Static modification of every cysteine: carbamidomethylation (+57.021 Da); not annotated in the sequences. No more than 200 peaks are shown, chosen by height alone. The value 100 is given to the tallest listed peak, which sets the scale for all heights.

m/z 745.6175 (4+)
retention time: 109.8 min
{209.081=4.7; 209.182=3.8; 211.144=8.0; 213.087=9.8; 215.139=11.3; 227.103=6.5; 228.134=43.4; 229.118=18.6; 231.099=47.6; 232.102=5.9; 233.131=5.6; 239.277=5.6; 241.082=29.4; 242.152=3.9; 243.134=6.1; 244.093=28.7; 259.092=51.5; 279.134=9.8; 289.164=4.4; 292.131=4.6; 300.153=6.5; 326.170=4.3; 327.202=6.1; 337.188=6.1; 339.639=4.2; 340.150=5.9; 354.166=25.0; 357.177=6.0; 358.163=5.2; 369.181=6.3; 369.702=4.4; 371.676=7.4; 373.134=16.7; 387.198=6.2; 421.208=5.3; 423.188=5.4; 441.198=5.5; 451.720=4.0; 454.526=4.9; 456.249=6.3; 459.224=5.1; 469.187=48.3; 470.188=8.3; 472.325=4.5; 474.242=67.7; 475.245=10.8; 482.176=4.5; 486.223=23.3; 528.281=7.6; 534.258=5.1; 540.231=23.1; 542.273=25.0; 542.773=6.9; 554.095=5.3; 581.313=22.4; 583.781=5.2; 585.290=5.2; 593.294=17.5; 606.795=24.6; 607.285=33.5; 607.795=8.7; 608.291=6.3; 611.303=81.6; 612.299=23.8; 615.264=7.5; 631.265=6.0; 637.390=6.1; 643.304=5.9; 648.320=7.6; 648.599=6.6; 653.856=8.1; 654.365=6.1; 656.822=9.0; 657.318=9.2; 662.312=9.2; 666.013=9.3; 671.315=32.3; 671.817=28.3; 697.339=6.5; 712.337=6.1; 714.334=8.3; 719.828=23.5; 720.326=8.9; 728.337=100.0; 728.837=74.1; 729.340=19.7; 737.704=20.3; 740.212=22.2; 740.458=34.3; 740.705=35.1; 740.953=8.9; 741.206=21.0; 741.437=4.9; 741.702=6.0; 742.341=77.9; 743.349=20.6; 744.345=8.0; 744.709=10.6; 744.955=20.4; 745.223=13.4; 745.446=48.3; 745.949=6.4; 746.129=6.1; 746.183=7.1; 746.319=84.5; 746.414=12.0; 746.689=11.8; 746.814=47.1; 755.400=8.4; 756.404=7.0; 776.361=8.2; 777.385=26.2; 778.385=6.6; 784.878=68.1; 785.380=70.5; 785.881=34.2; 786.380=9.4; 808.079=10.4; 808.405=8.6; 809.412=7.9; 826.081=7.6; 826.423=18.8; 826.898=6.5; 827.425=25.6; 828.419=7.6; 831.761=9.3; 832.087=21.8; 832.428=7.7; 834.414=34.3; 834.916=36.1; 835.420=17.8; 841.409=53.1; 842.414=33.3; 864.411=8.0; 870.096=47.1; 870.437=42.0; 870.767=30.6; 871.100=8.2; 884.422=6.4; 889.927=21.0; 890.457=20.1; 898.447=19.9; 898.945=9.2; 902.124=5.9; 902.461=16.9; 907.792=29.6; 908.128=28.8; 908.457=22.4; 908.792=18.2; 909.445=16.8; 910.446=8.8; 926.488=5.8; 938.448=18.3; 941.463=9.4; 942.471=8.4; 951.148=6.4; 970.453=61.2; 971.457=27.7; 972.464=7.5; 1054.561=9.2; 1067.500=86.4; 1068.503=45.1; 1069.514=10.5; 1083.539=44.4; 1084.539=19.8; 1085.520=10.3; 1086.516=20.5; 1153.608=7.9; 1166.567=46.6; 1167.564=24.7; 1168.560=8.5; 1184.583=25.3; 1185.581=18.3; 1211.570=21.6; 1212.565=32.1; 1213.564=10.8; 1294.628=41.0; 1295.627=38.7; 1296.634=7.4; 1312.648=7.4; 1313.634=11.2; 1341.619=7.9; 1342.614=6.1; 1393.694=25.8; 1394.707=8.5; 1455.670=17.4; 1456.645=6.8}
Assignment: EELDALREEVQVLNEELEVMHGQNR, probability 0.99
PTMs: none
Chemical formula: C124H203N37O46S
Precursor error: +0.2 ppm
Order not fixed by the main ion series: L6-R7, G22-Q23, N24-R25
Marked peaks: 728.337: y12²⁺ | 1067.500: b9-H2O | 611.303: y5 | 742.341: y6 | 728.837: y12²⁺ isotope | 785.380: y13²⁺ isotope | 784.878: y13²⁺ | 474.242: y4 | 970.453: y8 | 841.409: y7 | 259.092: b2 | 469.187: b4-H2O | 231.099: a2 | 870.096: y22³⁺ | 1166.567: b10-H2O | 1068.503: b9-H2O isotope | 1083.539: y9 | 228.134: int VQ | 870.437: y22³⁺ isotope | 1294.628: b11-H2O | 1295.627: b11-H2O isotope | 834.916: y14²⁺ isotope | 834.414: y14²⁺ | 785.881: y13²⁺ 2nd isotope | 842.414: y7 isotope | 870.767: y22³⁺ 2nd isotope | 907.792: y23³⁺ | 241.082: b2-H2O | 908.128: y23³⁺ isotope | 244.093: int NE | 971.457: y8 isotope | 1393.694: b12-H2O | 827.425: b7 | 1184.583: b10 | 542.273: y9²⁺ | 354.166: b3-H2O | 1167.564: b10-H2O isotope | 606.795: y10²⁺ | 719.828: y12-NH3²⁺ | 486.223: int EEVQ | 540.231: b5-H2O | 908.457: y23³⁺ 2nd isotope | 832.087: y21³⁺ isotope | 889.927: y15-NH3²⁺ | 743.349: y6 isotope | 898.447: y15²⁺ | 1084.539: y9 isotope | 729.340: y12²⁺ 2nd isotope | 229.118: int LD | 1185.581: b10 isotope | 938.448: b8-H2O | 908.792: y23³⁺ 3rd isotope | 835.420: y14²⁺ 2nd isotope | 1455.670: y12 | 373.134: int NEE | 215.139: int EL-CO | 475.245: y4 isotope | 1069.514: b9-H2O 2nd isotope | 808.079: y20³⁺ | 1085.520: b9 | 786.380: y13²⁺ 3rd isotope | 831.761: y21³⁺ | 657.318: b11²⁺ isotope | 898.945: y15²⁺ isotope | 662.312: y11-H2O²⁺ | 656.822: b11²⁺ | 720.326: y12-NH3²⁺ isotope | 1394.707: b12-H2O isotope | 1168.560: b10-H2O 2nd isotope | 470.188: b4-H2O isotope | 871.100: y22³⁺ 3rd isotope | 776.361: y13-NH3²⁺ | 1341.619: y11 | 832.428: y21³⁺ 2nd isotope | 528.281: int LREE | 972.464: y8 2nd isotope | 1312.648: b11 | 371.676: y6²⁺ | 1296.634: b11-H2O 2nd isotope | 542.773: y9²⁺ isotope | 300.153: int LDA | 456.249: int EVQV | 243.134: int EL | 1342.614: y11 isotope | 327.202: int VQV | 357.177: int EVQ | 232.102: a2 isotope | 340.150: int ELD-H2O | 421.208: y7²⁺ | 583.781: b10-H2O²⁺ | 358.163: int ELD | 534.258: b9-H2O²⁺ | 289.164: y2

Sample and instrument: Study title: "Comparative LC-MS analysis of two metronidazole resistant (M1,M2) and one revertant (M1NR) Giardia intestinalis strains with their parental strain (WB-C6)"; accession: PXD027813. Species sampled: Giardia lamblia ATCC 50803. Conditions of this sample: material: trophozoite cells; medium: TYI-S-33; strain: WB-C6; genotype: parental, metronidazole sensitive. Peptides were generated by digestion with trypsin. Note that the data were acquired on Q Exactive Plus with HCD fragmentation.